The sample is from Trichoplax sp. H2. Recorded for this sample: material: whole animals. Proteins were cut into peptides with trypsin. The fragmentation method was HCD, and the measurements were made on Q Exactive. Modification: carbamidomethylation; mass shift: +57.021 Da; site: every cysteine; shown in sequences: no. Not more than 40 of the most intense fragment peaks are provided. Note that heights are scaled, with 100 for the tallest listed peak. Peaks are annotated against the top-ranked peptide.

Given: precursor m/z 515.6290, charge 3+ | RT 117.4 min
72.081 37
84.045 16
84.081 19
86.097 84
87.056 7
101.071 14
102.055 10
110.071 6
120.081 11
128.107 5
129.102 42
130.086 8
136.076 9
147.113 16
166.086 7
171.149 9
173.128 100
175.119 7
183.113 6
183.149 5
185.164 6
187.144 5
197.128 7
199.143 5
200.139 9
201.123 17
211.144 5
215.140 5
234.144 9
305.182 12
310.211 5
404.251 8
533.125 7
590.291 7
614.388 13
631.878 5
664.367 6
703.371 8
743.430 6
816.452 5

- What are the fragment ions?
  72.081 [Imm-V], 84.045 [Imm-E-18], 84.081 [Imm-K-17], 86.097 [Imm-L/I], 101.071 [Imm-Q], 102.055 [Imm-E], 129.102 [y(1)-18], 130.086 [y(1)-17], 147.113 [y(1)], 173.128 [a(2)], 183.113 [b(2)-18], 183.149 [internal-PI-28], 201.123 [b(2)], 211.144 [internal-PI], 234.144 [y(2)], 305.182 [y(3)], 310.211 [internal-PIV], 404.251 [y(4)], 614.388 [y(6)], 664.367 [y(12)-17(2+)], 743.430 [y(7)]

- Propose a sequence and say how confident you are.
  SIQVM[Oxidation]KVEPIVASK 0.99